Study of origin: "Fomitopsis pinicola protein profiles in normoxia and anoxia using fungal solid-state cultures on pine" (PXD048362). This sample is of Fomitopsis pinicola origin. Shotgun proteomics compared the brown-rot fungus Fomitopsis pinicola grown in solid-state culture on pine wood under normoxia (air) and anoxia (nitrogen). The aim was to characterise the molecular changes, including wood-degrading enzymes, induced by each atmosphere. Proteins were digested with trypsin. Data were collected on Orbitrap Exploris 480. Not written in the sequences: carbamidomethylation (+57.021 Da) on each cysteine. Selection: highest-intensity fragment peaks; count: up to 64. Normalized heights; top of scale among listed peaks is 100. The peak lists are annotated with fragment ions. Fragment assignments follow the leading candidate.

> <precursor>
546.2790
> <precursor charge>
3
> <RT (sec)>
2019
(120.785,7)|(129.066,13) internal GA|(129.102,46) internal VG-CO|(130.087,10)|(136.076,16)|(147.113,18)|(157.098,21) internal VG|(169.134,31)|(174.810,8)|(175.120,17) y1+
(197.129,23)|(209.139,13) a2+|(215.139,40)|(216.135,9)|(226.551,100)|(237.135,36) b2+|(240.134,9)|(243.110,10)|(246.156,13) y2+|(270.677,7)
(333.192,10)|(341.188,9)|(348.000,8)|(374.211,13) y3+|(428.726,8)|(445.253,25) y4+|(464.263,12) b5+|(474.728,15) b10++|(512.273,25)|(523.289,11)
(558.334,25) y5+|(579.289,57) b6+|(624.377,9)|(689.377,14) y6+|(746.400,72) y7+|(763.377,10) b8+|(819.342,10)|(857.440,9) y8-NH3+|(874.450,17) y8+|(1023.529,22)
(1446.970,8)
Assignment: HVVGADPSQGMLAQAR, probability 0.99
Mods: none
Molecular formula: C68H113N23O22S
Precursor mass error: +0.0 ppm
Explained intensity: 51%
Bond coverage: 11 of 15
Protein: Methyltransferase type 11 domain-containing protein (FOMPIDRAFT_1118218, S8FMF8)
Position in protein: 63-78